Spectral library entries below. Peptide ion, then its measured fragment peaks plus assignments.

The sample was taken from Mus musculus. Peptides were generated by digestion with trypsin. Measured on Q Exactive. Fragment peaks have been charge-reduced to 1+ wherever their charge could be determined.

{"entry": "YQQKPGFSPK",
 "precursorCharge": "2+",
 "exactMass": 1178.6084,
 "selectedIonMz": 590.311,
 "MZ": [110.072, 115.087, 117.103, 127.643, 127.654, 129.103, 130.087, 136.076, 147.044, 147.113, 152.108, 155.082, 169.134, 175.119, 175.901, 181.097, 187.145, 197.128, 211.001, 211.107, 215.140, 215.706, 215.732, 225.098, 226.155, 228.135, 239.114, 239.151, 240.134, 244.166, 248.160, 257.160, 275.102, 292.129, 292.163, 302.148, 309.156, 331.198, 360.238, 371.207, 389.182, 403.163, 420.187, 434.226, 486.232, 491.264, 499.772, 500.268, 517.278, 535.285, 581.795, 614.332, 632.340, 649.292, 725.385, 760.434, 769.025, 854.430, 870.480, 871.471, 888.491, 936.446, 953.496, 1027.521],
 "intensity": [0.075, 0.035, 0.129, 0.044, 0.037, 0.382, 0.076, 1.000, 0.033, 0.167, 0.030, 0.041, 0.046, 0.077, 0.029, 0.493, 0.074, 0.040, 0.036, 0.071, 0.052, 0.095, 0.168, 0.047, 0.094, 0.189, 0.046, 0.151, 0.132, 0.370, 0.039, 0.065, 0.159, 0.496, 0.033, 0.040, 0.036, 0.151, 0.050, 0.042, 0.087, 0.045, 0.077, 0.050, 0.048, 0.033, 0.048, 0.078, 0.045, 0.055, 0.051, 0.044, 0.751, 0.045, 0.046, 0.204, 0.029, 0.047, 0.063, 0.150, 0.146, 0.038, 0.124, 0.029],
 "ion": ["", "", "", "", "", "y1-H2O", "y1-NH3", "immonium Y", "", "y1", "", "internal-PG", "", "", "", "", "", "", "", "", "", "", "", "", "y2-H2O", "", "", "", "", "y2", "", "internal-QK", "b2-NH3", "b2", "", "internal-PGF", "", "y3", "", "", "internal-PGFS", "b3-NH3", "b3", "", "internal-PGFSP", "", "y9-H2O²⁺", "y9-NH3²⁺", "y5-H2O", "y5", "p-NH3²⁺", "y6-H2O", "y6", "", "", "y7", "", "", "y8-H2O", "y8-NH3", "y8", "b8", "", ""]}
Chance of being right: 99%

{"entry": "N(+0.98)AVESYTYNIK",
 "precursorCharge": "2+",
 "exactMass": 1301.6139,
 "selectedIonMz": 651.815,
 "MZ": [110.071, 119.081, 120.081, 129.102, 130.086, 134.045, 136.076, 141.066, 147.113, 159.076, 170.092, 171.113, 174.160, 175.119, 181.097, 183.113, 186.087, 187.071, 200.140, 201.124, 225.787, 229.118, 233.113, 240.134, 241.118, 243.134, 249.160, 258.145, 259.093, 277.155, 286.140, 338.182, 359.028, 374.240, 379.159, 463.184, 513.248, 531.259, 537.303, 541.243, 549.269, 559.254, 563.212, 571.200, 577.265, 587.249, 605.259, 638.351, 667.791, 801.414, 812.356, 888.446, 927.389, 999.480, 1017.489, 1040.534, 1055.445, 1114.534, 1116.559, 1132.497, 1145.580, 1154.485, 1300.620, 1300.692],
 "intensity": [0.126, 0.127, 0.115, 0.603, 0.097, 0.274, 0.522, 0.100, 0.184, 0.467, 0.090, 0.101, 0.199, 0.080, 0.092, 0.075, 0.077, 0.585, 0.082, 0.278, 0.180, 0.248, 0.154, 0.098, 0.222, 0.078, 0.257, 0.116, 0.107, 0.086, 0.210, 0.167, 0.184, 0.255, 0.109, 0.091, 0.180, 0.435, 0.265, 0.165, 0.083, 0.425, 0.080, 0.089, 0.267, 0.167, 0.135, 0.325, 0.081, 0.272, 0.076, 1.000, 0.120, 0.232, 0.885, 0.139, 0.127, 0.137, 0.173, 0.084, 0.077, 0.081, 0.075, 0.079],
 "ion": ["", "", "", "y1-H2O", "y1-NH3", "", "immonium Y", "", "y1", "a2", "", "internal-AV", "", "", "", "", "", "b2", "", "internal-VE-CO", "", "internal-VE", "", "", "", "", "", "a3", "", "", "b3", "", "", "y3", "internal-TYN", "", "", "", "y4", "", "", "", "", "", "", "", "", "y5", "", "y6", "", "y7", "", "y8-H2O", "y8", "", "", "", "y9", "", "", "", "", ""]}
Chance of being right: 98%

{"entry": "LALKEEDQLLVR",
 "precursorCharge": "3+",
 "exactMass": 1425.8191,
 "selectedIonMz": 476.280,
 "MZ": [110.072, 119.082, 120.081, 127.050, 129.102, 130.086, 133.043, 136.076, 145.061, 147.113, 157.061, 157.134, 159.092, 159.113, 169.097, 170.092, 173.056, 175.071, 175.119, 176.107, 181.133, 183.149, 185.129, 187.108, 187.144, 201.123, 211.145, 214.394, 218.096, 219.149, 221.128, 240.134, 242.186, 257.161, 258.144, 267.108, 269.106, 272.126, 274.187, 376.217, 387.271, 419.200, 419.710, 424.186, 500.355, 539.291, 611.387, 615.305, 627.242, 628.414, 676.339, 705.432, 740.334, 770.317, 791.364, 799.428, 853.411, 854.445, 872.481, 984.497, 1001.525, 1112.595, 1129.624, 1242.711],
 "intensity": [0.438, 0.147, 0.988, 0.226, 1.000, 0.131, 0.091, 0.130, 0.061, 0.188, 0.073, 0.379, 0.074, 0.120, 0.057, 0.089, 0.085, 0.070, 0.295, 0.178, 0.066, 0.310, 0.199, 0.117, 0.131, 0.066, 0.080, 0.117, 0.059, 0.075, 0.110, 0.070, 0.087, 0.081, 0.081, 0.055, 0.067, 0.077, 0.185, 0.091, 0.488, 0.104, 0.087, 0.068, 0.303, 0.066, 0.182, 0.057, 0.074, 0.121, 0.122, 0.076, 0.185, 0.069, 0.069, 0.054, 0.054, 0.060, 0.126, 0.069, 0.332, 0.081, 0.218, 0.068],
 "ion": ["", "", "", "", "", "", "", "", "", "", "", "a2", "", "", "", "", "", "", "y1", "", "", "", "b2", "", "", "", "", "", "", "", "", "", "", "y2-NH3", "", "", "", "", "y2", "", "y3", "", "", "", "y4", "", "y5-NH3", "", "", "y5", "", "", "", "", "", "", "", "", "y7", "y8-NH3", "y8", "y9-NH3", "y9", "y10"]}
Chance of being right: 99%

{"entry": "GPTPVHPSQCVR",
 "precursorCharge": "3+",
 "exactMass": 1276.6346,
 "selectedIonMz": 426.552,
 "MZ": [110.072, 112.087, 120.081, 127.087, 129.102, 130.087, 136.076, 147.113, 153.102, 155.082, 158.093, 159.076, 166.061, 167.118, 169.133, 171.113, 173.128, 175.119, 183.149, 197.129, 199.107, 199.180, 201.123, 207.113, 210.124, 211.108, 211.144, 214.155, 215.108, 215.125, 223.108, 235.118, 237.136, 244.141, 256.129, 258.143, 265.131, 274.188, 280.166, 329.229, 334.187, 357.224, 377.198, 379.208, 417.720, 418.209, 435.234, 468.230, 492.226, 494.236, 505.253, 567.795, 592.285, 593.302, 601.301, 625.343, 626.242, 672.325, 689.339, 724.344, 766.398, 808.389, 826.398, 1022.522],
 "intensity": [0.684, 0.044, 0.145, 0.367, 0.755, 0.177, 0.229, 0.243, 0.044, 0.321, 0.042, 0.041, 0.040, 0.071, 0.105, 0.084, 0.050, 0.212, 0.119, 0.038, 0.057, 0.078, 0.042, 0.049, 0.059, 0.039, 0.047, 0.037, 0.105, 0.037, 0.040, 0.056, 0.071, 0.061, 0.042, 0.068, 0.084, 0.039, 0.041, 0.087, 0.121, 0.423, 0.042, 0.042, 0.037, 0.067, 0.039, 0.037, 0.043, 0.047, 0.069, 0.051, 0.116, 0.212, 0.069, 0.044, 0.064, 0.065, 1.000, 0.324, 0.038, 0.106, 0.339, 0.150],
 "ion": ["immonium H", "immonium R-NH3", "", "a2", "", "", "", "", "", "b2", "y1-NH3", "", "", "", "internal-PV-CO", "internal-PT-CO", "", "y1", "", "internal-PV", "internal-PT", "", "", "", "", "", "", "", "", "", "", "internal-HP", "internal-VH", "", "b3", "", "", "y2", "", "", "internal-PVH", "", "y3", "", "", "", "internal-TPVH", "", "", "", "y4", "", "y5", "", "", "", "", "", "y6", "", "", "y7-H2O", "y7", "y9"]}
Chance of being right: 99%